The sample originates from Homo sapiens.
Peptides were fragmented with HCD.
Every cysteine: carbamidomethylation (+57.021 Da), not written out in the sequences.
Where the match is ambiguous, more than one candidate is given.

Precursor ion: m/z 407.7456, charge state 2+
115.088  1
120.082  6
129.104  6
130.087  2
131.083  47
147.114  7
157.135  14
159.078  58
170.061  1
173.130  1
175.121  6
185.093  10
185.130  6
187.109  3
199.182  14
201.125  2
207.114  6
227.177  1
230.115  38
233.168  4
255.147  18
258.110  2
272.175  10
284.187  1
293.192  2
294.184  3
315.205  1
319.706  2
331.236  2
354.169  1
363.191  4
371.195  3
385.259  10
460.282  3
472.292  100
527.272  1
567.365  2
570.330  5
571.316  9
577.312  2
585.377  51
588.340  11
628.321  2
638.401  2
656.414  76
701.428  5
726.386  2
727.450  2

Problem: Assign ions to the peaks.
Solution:
  175.12 y1 +R
  272.18 y2 +P
  385.26 y3 +L
  472.29 y4 +S
  585.38 y5 +L
  293.19 y5^2
  656.41 y6 +A
  727.45 y7 +A
  159.08 b2 +SA
  230.12 b3 +A
  255.15 y2-NH3
  567.37 y5-H2O
  284.19 y5-H2O^2
  638.40 y6-H2O
  319.71 y6-H2O^2
  131.08 a2
  157.14 int AL-CO
  173.13 int LS-CO
  185.13 int AL
  201.13 int LS

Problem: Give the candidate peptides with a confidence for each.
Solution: SAALSLPR, 0.99

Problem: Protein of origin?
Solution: EMILIN-1 (EMILIN1, Q9Y6C2), residues 874 to 881.